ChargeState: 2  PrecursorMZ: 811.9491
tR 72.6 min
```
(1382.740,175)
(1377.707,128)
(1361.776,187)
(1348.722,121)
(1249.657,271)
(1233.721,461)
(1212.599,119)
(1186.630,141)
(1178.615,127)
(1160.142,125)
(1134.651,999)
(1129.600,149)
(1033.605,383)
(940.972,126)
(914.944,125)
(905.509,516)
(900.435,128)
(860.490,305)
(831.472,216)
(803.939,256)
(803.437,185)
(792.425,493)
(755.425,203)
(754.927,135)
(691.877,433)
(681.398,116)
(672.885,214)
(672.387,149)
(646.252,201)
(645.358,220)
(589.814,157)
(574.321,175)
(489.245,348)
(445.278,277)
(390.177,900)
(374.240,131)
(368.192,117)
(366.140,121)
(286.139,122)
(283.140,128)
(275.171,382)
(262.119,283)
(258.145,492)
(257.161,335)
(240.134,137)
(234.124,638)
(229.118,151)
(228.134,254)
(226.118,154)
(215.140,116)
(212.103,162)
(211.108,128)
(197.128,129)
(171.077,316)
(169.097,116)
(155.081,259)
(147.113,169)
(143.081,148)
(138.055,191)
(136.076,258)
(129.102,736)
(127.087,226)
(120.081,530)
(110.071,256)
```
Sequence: NFQVTKLFAEAVQK
Estimated confidence: 99%
Molecular formula: C75H119N19O21
Monoisotopic mass: 1621.8828 Da
Precursor error: +0.5 ppm
Matched intensity: 67%
Species: Homo sapiens
Observed mass: 1621.884 Da
Stretches of unproven order: none
Matched peaks:
- y1 +K, 147.113
- y2 +Q, 275.171
- y3 +V, 374.240
- y4 +A, 445.278
- y5 +E, 574.321
- y6 +A, 645.358
- y7 +F, 792.425
- y8 +L, 905.509
- y9 +K, 1033.605
- y10 +T, 1134.651
- y11 +V, 1233.721
- y12 +Q, 1361.776
- y12++, 681.398
- y13++ +F, 754.927
- b2 +NF, 262.119
- b3 +Q, 390.177
- b4 +V, 489.245
- b7 +TKL, 831.472
- b10 +FAE, 1178.615
- b10++, 589.814
- b11 +A, 1249.657
- b12 +V, 1348.722
- y1-H2O, 129.102
- y2-H2O, 257.161
- y2-NH3, 258.145
- y12-H2O++, 672.387
- y12-NH3++, 672.885
- a2, 234.124
- precursor-NH3++, 803.437
- internal QV, 228.134
- imm. F, 120.081
- y13++ iso1, 755.425
- precursor-NH3++ iso1, 803.939

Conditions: The biological source of the sample is Homo sapiens. Recorded for this sample: extract: HLA-I bound peptides (immunoprecipitation). Protease digestion: not performed. The peptide ions were fragmented by HCD; the mass spectrometer was Orbitrap Fusion Lumos.